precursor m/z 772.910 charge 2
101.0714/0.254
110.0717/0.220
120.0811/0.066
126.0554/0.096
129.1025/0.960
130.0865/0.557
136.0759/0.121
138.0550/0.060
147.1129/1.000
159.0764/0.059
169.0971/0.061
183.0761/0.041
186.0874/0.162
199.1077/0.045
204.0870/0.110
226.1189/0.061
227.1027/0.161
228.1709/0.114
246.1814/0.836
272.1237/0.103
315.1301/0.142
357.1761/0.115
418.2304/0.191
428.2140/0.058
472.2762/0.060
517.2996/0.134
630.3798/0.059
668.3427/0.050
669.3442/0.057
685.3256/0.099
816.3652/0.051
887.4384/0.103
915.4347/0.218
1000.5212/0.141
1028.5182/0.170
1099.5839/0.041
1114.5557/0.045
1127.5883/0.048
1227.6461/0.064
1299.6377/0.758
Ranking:
- ANEVDRMVLVGDVK 99%
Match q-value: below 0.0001 | Residues the ladder does not order: A1-N2, V4-R6, G11-D12
Identified fragments:
- y1+, 147.1129
- y2+, 246.1814
- y4+, 418.2304
- y5+, 517.2996
- y6+, 630.3798
- b2+, 186.0874
- b3+, 315.1301
- b6+, 685.3256
- b7+, 816.3652
- b8+, 915.4347
- b9+, 1028.5182
- b10+, 1127.5883
- b12+, 1299.6377
- y1-H2O+, 129.1025
- y1-NH3+, 130.0865
- y2-H2O+, 228.1709
- a8+, 887.4384
- a9+, 1000.5212
- int(VGD), 272.1237

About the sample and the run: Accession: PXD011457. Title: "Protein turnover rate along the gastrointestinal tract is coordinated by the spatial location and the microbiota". Species sampled: Mus musculus. Epithelial cells were lysed in boiling SDS buffer, digested with LysC by FASP and fractionated by SAX into pH fractions. Mucus samples were prepared by FASP with guanidinium chloride. Analysis was by nanoLC-MS/MS on a Q Exactive. Recorded for this sample: fraction: SAX fraction pH 11. Fragmentation was carried out by HCD.